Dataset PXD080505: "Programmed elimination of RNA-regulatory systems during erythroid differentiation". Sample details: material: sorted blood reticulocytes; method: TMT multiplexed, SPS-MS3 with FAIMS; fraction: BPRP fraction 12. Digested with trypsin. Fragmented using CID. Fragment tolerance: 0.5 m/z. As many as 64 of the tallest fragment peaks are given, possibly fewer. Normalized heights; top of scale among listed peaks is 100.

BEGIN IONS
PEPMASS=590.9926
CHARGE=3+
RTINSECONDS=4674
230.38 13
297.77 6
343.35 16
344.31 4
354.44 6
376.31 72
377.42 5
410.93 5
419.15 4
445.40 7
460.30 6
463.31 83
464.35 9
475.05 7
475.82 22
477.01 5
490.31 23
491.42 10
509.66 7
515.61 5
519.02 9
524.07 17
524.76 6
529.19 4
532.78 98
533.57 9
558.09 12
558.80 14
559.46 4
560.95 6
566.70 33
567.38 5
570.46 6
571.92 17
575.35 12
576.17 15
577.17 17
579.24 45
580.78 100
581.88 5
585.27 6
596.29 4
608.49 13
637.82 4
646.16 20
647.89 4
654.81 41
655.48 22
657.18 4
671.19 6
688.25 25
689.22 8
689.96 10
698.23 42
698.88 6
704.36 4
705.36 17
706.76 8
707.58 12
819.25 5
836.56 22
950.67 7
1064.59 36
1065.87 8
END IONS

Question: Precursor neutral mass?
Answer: (m/z − 1.00728) × 3 = 1769.956 Da.

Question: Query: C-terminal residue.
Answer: Lysine, K.

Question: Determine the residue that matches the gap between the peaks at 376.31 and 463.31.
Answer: Difference 87.00, in line with serine (S) (residue mass 87.03).

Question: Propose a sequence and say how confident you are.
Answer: [+229.1629]-IFSQMNNIMSK[+229.1629]
Match probability: 0.99

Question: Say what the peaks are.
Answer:
532.78	b7^2
463.31	y2
376.31	y1
698.23	b10^2
654.81	b9^2
1064.59	b7
490.31	b2
475.82	b6^2
836.56	b5
524.07	b7-H2O^2
705.36	b4
343.35	b1
707.58	y4
491.42	b2 13C
464.35	y2 13C
445.40	y2-H2O
950.67	b6
297.77	y3^2
354.44	y4^2
377.42	y1 13C
559.46	b3-H2O

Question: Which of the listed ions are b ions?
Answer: b1, b2, b4, b5, b6, b7, b9 and b10.

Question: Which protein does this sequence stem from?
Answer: Dual E2 ubiquitin-conjugating enzyme/E3 ubiquitin-protein ligase BIRC6 (BIRC6, Q9NR09, Homo sapiens), residues 645 to 655; number of other genes with the same peptide: 1.

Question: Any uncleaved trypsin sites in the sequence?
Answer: No missed cleavages.